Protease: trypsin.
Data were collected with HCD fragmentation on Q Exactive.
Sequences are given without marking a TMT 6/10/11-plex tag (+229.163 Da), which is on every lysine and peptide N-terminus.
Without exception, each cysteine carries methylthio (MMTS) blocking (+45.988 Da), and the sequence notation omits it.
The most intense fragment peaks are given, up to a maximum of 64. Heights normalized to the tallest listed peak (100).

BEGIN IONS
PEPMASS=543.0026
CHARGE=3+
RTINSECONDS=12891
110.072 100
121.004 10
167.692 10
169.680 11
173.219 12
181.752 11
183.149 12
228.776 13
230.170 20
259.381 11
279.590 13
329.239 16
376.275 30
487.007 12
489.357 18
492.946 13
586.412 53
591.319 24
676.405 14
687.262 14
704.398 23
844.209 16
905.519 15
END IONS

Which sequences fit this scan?
VICILSHPIK
P(correct): 99%

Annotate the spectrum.
ion	m/z
immonium H	110.072
tag ion	230.170
b(1)	329.239
y(1)	376.275
y(2)	489.357
y(3)	586.412
b(3)	591.319
a(4)	676.405
b(4)	704.398

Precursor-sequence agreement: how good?
Compared with the calculated m/z (542.9995), the error amounts to +5.7 ppm.

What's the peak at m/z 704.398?
Peak m/z 704.398 -> b(4): the first 4 residues (VICI), charge 1+.

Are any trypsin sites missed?
Zero.